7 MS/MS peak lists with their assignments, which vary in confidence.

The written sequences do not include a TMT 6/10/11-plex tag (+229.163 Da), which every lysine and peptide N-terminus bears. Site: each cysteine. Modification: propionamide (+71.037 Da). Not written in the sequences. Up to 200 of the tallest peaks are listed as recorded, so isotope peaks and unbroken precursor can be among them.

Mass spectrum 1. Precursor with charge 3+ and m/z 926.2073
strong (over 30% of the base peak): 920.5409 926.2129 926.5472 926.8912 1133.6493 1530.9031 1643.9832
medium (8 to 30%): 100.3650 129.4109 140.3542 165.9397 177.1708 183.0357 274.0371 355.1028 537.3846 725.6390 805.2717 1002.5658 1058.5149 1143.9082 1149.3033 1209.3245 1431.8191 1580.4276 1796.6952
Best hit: ELKESAPFAVIGSNTVVEAK
Certainty: tentative
Peak labels: 926.5472 precursor^3 M+1; 1530.9031 b10; 926.2129 precursor^3; 1133.6493 y9; 1643.9832 b11; 920.5409 precursor-NH3^3; 1431.8191 b9

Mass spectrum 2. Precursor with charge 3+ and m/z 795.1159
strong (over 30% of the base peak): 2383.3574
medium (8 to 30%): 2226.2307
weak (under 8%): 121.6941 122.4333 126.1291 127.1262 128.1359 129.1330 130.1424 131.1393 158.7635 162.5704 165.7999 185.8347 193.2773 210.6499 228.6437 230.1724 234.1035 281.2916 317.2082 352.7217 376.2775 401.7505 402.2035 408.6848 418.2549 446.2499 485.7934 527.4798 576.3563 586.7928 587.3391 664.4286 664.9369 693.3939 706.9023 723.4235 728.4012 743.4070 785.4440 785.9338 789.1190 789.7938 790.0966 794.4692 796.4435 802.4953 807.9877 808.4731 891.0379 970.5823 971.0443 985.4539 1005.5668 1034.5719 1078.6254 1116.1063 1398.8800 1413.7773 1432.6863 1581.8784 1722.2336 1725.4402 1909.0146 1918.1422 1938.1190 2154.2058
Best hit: SEPPESEAKPAPTEVK
Certainty: good
Modified residues: only the fixed ones
Chemical formula: C97[13C]12H178N21[15N]3O34
Monoisotopic mass: 2382.3251 Da
Precursor mass error: +0.3 ppm
Peak labels: 2383.3574 precursor; 970.5823 y7; 1413.7773 b9; 1938.1190 y14; 446.2499 b2; 131.1393 tag reporter; 127.1262 tag reporter; 802.4953 y5; 1581.8784 b11; 130.1424 tag reporter; 230.1724 tag ion; 126.1291 tag reporter; 128.1359 tag reporter; 129.1330 tag reporter; 1398.8800 y9; 789.1190 precursor-H2O^3; 317.2082 b1; 418.2549 a2; 664.4286 y8^2; 376.2775 y1; 807.9877 y11^2; 1909.0146 b14; 401.7505 y5^2; 485.7934 y7^2

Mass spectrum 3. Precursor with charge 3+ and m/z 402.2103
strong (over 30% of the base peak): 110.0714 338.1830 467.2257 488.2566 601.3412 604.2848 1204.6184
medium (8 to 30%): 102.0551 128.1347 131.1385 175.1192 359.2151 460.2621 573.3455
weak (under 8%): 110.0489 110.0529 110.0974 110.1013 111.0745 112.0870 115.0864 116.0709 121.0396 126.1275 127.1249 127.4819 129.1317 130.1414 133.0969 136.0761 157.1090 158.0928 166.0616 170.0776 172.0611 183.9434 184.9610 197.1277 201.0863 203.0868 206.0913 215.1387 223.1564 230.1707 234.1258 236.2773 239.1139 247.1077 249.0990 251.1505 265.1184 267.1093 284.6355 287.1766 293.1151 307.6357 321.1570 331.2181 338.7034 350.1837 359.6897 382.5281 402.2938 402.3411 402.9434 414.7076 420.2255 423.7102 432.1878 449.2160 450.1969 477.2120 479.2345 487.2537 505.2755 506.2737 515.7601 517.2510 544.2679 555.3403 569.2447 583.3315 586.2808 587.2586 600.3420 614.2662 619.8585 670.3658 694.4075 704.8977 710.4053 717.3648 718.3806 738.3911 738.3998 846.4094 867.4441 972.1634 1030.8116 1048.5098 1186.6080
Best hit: EEIHEYR
Certainty: firm
Modified residues: only the fixed ones
Chemical formula: C50[13C]4H82N13[15N]O17
Monoisotopic mass: 1203.6087 Da
Precursor mass error: +0.3 ppm
Peak labels: 488.2566 b2; 110.0714 Imm-H; 604.2848 y4; 467.2257 y3; 1204.6184 precursor; 601.3412 b3; 338.1830 y2; 359.2151 b1; 460.2621 a2; 573.3455 a3; 175.1192 y1; 131.1385 tag reporter; 102.0551 Imm-E; 128.1347 tag reporter; 738.3998 b4; 449.2160 y3-H2O; 127.1249 tag reporter; 130.1414 tag reporter; 710.4053 a4; 158.0928 y1-NH3; 267.1093 int(HE); 111.0745 Imm-H M+1; 867.4441 b5; 129.1317 tag reporter; 846.4094 y6; 230.1707 tag ion; 331.2181 a1; 321.1570 y2-NH3; 112.0870 Imm-R-NH3; 265.1184 int(EY-CO); 587.2586 y4-NH3; 136.0761 Imm-Y; 251.1505 int(IH); 450.1969 y3-NH3; 717.3648 y5; 423.7102 y6^2; 126.1275 tag reporter; 293.1151 int(EY); 583.3315 b3-H2O; 239.1139 int(HE-CO); 223.1564 int(IH-CO); 515.7601 b6^2; 350.1837 y5-H2O^2; 414.7076 y6-H2O^2; 249.0990 int(HE-H2O); 157.1090 y1-H2O

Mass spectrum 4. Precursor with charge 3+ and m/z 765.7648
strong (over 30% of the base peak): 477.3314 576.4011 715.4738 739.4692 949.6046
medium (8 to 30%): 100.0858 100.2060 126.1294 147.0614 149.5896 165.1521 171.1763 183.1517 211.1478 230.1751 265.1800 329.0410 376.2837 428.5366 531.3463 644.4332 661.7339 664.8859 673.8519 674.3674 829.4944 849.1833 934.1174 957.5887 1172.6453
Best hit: SITIANQTNCPLYVTK
Certainty: good
Modified residues: only the fixed ones
Chemical formula: C96[13C]8H173N23[15N]2O30S
Monoisotopic mass: 2294.2710 Da
Precursor mass error: +0.7 ppm
Peak labels: 949.6046 y6; 739.4692 y4; 477.3314 y2; 576.4011 y3; 715.4738 b5; 644.4332 b4; 376.2837 y1; 211.1478 int(PL); 183.1517 int(PL-CO); 126.1294 tag reporter; 1172.6453 b9; 531.3463 b3; 829.4944 b6; 957.5887 b7; 230.1751 tag ion

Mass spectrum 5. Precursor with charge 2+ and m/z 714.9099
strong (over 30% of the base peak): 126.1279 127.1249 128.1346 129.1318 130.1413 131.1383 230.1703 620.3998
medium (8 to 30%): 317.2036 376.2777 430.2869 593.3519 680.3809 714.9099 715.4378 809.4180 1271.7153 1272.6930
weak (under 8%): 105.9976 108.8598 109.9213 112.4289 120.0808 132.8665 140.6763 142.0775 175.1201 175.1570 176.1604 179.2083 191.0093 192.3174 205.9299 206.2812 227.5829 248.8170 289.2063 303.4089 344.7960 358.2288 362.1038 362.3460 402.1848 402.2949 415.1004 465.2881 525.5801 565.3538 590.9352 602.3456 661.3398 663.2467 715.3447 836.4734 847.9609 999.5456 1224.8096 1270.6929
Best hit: SLYSEPFK
Certainty: firm
Modified residues: only the fixed ones
Chemical formula: C62[13C]8H107N11[15N]2O18
Monoisotopic mass: 1427.8066 Da
Precursor mass error: -1.0 ppm
Peak labels: 130.1413 tag reporter; 131.1383 tag reporter; 128.1346 tag reporter; 126.1279 tag reporter; 129.1318 tag reporter; 127.1249 tag reporter; 230.1703 tag ion; 620.3998 y3; 714.9099 precursor^2; 317.2036 b1; 430.2869 b2; 376.2777 y1; 809.4180 b5; 593.3519 b3; 680.3809 b4; 836.4734 y5; 120.0808 Imm-F; 289.2063 a1; 565.3538 a3; 402.2949 a2; 999.5456 y6

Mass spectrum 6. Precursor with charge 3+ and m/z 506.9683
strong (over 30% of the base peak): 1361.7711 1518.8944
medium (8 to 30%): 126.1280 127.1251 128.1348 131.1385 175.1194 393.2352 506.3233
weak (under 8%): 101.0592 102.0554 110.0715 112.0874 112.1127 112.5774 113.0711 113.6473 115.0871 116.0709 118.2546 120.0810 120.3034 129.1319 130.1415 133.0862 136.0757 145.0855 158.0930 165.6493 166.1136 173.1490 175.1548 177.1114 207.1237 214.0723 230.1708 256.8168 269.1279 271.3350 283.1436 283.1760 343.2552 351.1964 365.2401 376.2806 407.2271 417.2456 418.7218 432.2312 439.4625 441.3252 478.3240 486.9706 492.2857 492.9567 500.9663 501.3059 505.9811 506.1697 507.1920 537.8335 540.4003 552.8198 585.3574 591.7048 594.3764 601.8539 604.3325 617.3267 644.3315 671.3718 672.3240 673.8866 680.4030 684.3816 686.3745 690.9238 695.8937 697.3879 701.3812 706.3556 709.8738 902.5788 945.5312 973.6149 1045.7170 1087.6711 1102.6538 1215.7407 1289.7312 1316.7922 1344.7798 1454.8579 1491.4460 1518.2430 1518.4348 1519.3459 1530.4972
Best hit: SDLKAELER
Certainty: firm
Modified residues: only the fixed ones
Chemical formula: C60[13C]8H117N15[15N]2O21
Monoisotopic mass: 1517.8819 Da
Precursor mass error: +0.8 ppm
Peak labels: 1518.8944 precursor; 131.1385 tag reporter; 175.1194 y1; 128.1348 tag reporter; 127.1251 tag reporter; 126.1280 tag reporter; 129.1319 tag reporter; 1344.7798 b8; 130.1415 tag reporter; 1102.6538 b6; 230.1708 tag ion; 1087.6711 y7; 432.2312 b2; 1215.7407 b7; 102.0554 Imm-E; 500.9663 precursor-H2O^3; 1316.7922 a8; 417.2456 y3; 973.6149 b5; 158.0930 y1-NH3; 112.0874 Imm-R-NH3; 902.5788 b4; 601.8539 y8^2; 617.3267 y5

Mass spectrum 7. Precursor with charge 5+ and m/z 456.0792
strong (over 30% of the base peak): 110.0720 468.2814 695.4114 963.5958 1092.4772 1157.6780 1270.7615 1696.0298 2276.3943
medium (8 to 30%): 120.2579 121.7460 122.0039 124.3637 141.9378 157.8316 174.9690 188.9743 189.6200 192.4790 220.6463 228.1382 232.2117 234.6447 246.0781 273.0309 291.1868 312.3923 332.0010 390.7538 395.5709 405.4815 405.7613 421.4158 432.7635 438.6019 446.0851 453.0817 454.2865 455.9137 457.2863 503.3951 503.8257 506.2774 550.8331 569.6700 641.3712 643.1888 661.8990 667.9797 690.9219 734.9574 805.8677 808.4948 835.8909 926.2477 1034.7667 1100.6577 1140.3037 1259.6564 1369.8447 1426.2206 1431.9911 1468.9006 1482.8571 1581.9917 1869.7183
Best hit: THLSELVYRASGKK
Certainty: tentative
Peak labels: 468.2814 b2; 110.0720 Imm-H; 1696.0298 y11; 234.6447 b2^2; 291.1868 b3^2

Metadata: Sample organism: Mus musculus. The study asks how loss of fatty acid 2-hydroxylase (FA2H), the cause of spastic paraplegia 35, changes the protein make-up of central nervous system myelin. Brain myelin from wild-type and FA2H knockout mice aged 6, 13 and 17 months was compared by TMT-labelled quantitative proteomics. Peptides were produced with trypsin as the protease. Instrument used: LTQ Orbitrap Velos. These are deconvoluted peaks, so an ion of higher charge, the precursor included, can appear at its 1+ m/z.